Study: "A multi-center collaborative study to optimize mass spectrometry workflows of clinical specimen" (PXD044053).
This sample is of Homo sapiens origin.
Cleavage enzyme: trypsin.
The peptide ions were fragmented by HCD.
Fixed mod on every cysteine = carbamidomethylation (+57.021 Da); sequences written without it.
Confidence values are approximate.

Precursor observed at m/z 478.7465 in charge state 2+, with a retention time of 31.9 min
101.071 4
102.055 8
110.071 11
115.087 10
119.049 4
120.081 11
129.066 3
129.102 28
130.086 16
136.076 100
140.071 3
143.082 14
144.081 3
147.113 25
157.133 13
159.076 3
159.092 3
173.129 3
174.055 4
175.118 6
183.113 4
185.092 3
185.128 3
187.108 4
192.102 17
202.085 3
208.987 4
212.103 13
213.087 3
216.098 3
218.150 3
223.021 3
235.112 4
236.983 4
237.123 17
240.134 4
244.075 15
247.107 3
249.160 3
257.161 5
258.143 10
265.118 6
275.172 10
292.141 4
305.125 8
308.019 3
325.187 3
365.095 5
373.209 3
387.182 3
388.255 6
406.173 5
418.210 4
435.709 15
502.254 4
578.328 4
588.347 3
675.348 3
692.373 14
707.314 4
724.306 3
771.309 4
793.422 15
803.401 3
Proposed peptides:
#1 YTNW[Trp->Kynurenin]IQK [0.90]
Theoretical neutral mass: 955.4763 Da; Explained intensity: 55%; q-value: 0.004; Protein: Kallikrein-6 (KLK6, Q92876); Position in protein: 233-239; Species: Homo sapiens; Order taken from the database: none
Peak identities:
101.071 4 Q immonium
102.055 8 none
110.071 11 none
115.087 10 none
119.049 4 none
120.081 11 none
129.066 3 none
129.102 28 y1-18
130.086 16 y1-17
136.076 100 Y immonium
140.071 3 none
143.082 14 none
144.081 3 none
147.113 25 y1
157.133 13 none
159.076 3 none
159.092 3 W immonium
173.129 3 none
174.055 4 none
175.118 6 none
183.113 4 none
185.092 3 none
185.128 3 none
187.108 4 none
192.102 17 none
202.085 3 none
208.987 4 none
212.103 13 none
213.087 3 none
216.098 3 int. TN
218.150 3 none
223.021 3 none
235.112 4 none
236.983 4 none
237.123 17 a2
240.134 4 none
244.075 15 none
247.107 3 b2-18
249.160 3 none
257.161 5 y2-18
258.143 10 y2-17
265.118 6 b2
275.172 10 y2
292.141 4 none
305.125 8 int. NW[Trp->Kynurenin]
308.019 3 none
325.187 3 none
365.095 5 none
373.209 3 none
387.182 3 none
388.255 6 y3
406.173 5 int. TNW[Trp->Kynurenin]
418.210 4 int. NW[Trp->Kynurenin]I
435.709 15 none
502.254 4 none
578.328 4 y4
588.347 3 none
675.348 3 y5-17
692.373 14 y5
707.314 4 none
724.306 3 none
771.309 4 none
793.422 15 y6
803.401 3 none